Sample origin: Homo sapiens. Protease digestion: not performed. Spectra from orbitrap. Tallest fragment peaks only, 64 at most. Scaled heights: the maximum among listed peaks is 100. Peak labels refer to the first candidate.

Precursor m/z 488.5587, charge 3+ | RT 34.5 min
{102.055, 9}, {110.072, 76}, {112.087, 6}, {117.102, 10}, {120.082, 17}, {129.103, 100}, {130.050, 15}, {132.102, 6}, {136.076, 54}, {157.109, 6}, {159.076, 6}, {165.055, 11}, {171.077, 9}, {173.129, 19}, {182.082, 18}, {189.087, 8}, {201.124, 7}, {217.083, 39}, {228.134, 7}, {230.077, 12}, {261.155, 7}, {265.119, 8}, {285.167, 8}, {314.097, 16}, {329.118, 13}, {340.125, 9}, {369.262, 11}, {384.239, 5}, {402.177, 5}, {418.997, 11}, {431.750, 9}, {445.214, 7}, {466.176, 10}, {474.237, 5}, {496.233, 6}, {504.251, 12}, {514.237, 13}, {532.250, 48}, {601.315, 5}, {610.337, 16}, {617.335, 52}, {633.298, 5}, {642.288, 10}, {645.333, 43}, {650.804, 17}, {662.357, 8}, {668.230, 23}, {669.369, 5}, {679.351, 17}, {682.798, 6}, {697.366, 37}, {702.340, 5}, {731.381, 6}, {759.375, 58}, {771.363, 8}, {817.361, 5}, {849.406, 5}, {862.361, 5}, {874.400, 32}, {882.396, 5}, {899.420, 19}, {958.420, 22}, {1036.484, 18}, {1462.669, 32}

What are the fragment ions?
182.082 = y1, 329.118 = y2, 466.176 = y3, 668.230 = y5, 682.798 = y11²⁺, 228.134 = b2, 384.239 = b3, 610.337 = b5, 697.366 = b6, 265.119 = y2-CH4SO, 402.177 = y3-CH4SO, 650.804 = y11-CH4SO²⁺, 679.351 = b6-H2O, 669.369 = a6, 340.125 = int SDH, 102.055 = E immonium, 110.072 = H immonium, 112.087 = R-NH3 immonium, 136.076 = Y immonium

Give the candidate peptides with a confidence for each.
VQRPESVSDHM[+15.9949]Y (secure)